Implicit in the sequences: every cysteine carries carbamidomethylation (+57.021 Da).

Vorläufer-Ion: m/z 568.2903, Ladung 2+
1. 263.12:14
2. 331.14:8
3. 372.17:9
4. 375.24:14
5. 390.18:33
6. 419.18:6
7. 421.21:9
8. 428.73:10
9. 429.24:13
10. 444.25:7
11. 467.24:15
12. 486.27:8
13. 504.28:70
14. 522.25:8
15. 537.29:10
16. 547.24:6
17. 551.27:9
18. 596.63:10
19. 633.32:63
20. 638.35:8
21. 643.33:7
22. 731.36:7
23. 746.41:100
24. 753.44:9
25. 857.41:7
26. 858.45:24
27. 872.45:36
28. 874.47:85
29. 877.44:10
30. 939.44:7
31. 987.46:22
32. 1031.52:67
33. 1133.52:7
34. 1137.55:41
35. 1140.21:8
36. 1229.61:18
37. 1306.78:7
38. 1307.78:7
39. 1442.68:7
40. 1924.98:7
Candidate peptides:
- NFQLEEISR | almost certain
Mods: none
Theoretical neutral mass: 1134.5669 Da
Error: -0.8 ppm
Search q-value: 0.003
Species: Homo sapiens
Assigned peaks:
* 375.24 = y3
* 504.28 = y4
* 633.32 = y5
* 746.41 = y6
* 874.47 = y7
* 390.18 = b3
* 486.27 = y4-18
* 428.73 = y7-18^2
* 372.17 = b3-18
* 857.41 = b7-17

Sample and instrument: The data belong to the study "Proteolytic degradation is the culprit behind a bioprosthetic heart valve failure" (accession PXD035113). Organism of origin: Homo sapiens. Protein cleavage by trypsin. The instrument was maXis.